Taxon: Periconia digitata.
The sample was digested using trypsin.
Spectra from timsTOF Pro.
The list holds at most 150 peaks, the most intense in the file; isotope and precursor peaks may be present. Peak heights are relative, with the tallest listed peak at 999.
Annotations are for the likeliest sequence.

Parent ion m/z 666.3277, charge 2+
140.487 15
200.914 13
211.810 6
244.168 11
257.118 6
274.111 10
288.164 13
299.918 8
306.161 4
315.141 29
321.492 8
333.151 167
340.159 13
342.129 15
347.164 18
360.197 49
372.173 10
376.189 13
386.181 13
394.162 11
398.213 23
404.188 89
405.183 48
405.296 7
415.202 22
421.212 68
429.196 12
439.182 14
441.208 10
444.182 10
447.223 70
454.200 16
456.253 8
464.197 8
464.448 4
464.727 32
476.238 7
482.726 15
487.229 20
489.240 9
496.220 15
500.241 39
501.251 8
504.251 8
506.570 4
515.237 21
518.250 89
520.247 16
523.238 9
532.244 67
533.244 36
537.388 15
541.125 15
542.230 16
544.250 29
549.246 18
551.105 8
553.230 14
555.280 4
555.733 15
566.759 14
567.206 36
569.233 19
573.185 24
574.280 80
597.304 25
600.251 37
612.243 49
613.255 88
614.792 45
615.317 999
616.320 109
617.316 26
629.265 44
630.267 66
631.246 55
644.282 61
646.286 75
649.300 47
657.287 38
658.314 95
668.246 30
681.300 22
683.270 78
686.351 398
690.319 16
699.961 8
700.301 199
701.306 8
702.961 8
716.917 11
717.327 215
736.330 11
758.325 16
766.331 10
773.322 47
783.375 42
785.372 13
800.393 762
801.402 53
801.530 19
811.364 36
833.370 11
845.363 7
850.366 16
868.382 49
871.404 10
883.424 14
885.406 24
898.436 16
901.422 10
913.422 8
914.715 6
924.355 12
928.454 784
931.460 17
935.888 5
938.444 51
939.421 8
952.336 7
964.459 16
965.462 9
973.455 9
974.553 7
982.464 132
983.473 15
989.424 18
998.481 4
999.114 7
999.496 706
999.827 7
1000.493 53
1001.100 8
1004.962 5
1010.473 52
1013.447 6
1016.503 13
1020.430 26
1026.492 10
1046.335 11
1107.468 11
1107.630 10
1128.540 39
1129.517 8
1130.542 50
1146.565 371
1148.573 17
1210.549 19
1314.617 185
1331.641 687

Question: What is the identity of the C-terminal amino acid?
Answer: R, arginine.

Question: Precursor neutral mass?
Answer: Evaluating 2 × (m/z − 1.00728) gives 1330.641 Da.

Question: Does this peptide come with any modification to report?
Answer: No.

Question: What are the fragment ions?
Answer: 360.197 is y3; 447.223 is y4; 615.317 is y6; 686.351 is y7; 800.393 is y8; 928.454 is y9; 464.727 is y9++; 999.496 is y10; 500.241 is y10++; 1146.565 is y11; 333.151 is b3; 404.188 is b4; 532.244 is b5; 646.286 is b6; 717.327 is b7; 885.406 is b9; 597.304 is y6-H2O; 783.375 is y8-NH3; 982.464 is y10-NH3; 1128.540 is y11-H2O; 1129.517 is y11-NH3; 315.141 is b3-H2O; 386.181 is b4-H2O; 629.265 is b6-NH3; 700.301 is b7-NH3; 868.382 is b9-NH3; 504.251 is a5; 441.208 is internal PASAN; 533.244 is b5 M+1; 616.320 is y6 M+1; 701.306 is b7-NH3 M+1; 801.402 is y8 M+1; 983.473 is y10-NH3 M+1; 1000.493 is y10 M+1

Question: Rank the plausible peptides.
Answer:
* NAFAQNAPASANR: near certain, 99%

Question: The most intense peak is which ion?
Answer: m/z 615.317, ion y6, the last 6 residues (PASANR), charge 1+.

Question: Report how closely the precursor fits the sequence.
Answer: Theoretical m/z 666.3262; mass error +2.3 ppm.

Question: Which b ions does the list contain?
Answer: b3, b4, b5, b6, b7 and b9.

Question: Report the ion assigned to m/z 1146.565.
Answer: mz=1146.565; ion=y11; description=the last 11 residues (FAQNAPASANR), charge 1+